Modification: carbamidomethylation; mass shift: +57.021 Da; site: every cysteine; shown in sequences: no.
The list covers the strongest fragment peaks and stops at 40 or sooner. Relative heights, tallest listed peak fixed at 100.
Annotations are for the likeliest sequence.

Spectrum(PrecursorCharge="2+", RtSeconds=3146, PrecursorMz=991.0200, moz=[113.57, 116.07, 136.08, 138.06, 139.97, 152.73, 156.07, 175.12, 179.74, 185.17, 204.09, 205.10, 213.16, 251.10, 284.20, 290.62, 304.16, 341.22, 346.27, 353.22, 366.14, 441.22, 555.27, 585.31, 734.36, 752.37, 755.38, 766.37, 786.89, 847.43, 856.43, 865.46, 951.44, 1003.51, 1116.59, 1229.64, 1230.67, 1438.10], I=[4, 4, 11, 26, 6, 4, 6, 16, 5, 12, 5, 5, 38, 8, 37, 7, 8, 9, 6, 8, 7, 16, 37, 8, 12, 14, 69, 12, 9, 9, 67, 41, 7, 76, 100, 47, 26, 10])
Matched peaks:
175.12 y1
304.16 y2
441.22 y3
555.27 y4
755.38 y6
856.43 y7
1003.51 y8
1116.59 y9
213.16 b2
284.20 b3
752.37 b7
865.46 b8
734.36 b7-18
185.17 a2
251.10 internal-YS
136.08 Y immonium
Potential peptides:
* IVAYSSMILFTSLNHER, probability 0.99
Mods: none
Formula: C89H141N23O26S
Calculated mass: 1980.0139 Da
Precursor mass error: +5.8 ppm
Bonds covered: 11 of 16
From protein: Ataxin-10 (ATXN10, Q9UBB4)
Species: Homo sapiens
Stretches of unproven order: I1-V2, Y4-M7, S12-L13

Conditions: Sample organism: Homo sapiens. The digesting enzyme was trypsin. Peptides were fragmented with HCD.